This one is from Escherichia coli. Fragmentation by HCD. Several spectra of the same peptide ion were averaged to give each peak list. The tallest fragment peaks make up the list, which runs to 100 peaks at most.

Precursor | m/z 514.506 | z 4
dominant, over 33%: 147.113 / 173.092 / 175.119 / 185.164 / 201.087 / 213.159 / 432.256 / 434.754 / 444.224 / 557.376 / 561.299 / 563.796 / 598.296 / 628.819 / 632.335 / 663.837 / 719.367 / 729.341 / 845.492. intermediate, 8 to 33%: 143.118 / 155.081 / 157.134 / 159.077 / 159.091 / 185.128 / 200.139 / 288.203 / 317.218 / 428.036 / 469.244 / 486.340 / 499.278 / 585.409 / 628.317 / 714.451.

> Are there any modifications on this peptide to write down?
None.

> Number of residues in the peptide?
Residue count: 17.

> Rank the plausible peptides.
KWEPGMAEEETRFFGLK
Confidence: secure

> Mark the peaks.
147.11 y1, 159.09 imm W, 317.22 y3, 434.75 y7(2+), 444.22 b3, 499.28 y8(2+), 563.80 y9(2+), 598.30 b5, 628.32 y10(2+), 628.82 y10(2+) M+1, 663.84 y11(2+), 729.34 b6

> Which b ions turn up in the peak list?
b3, b5 and b6.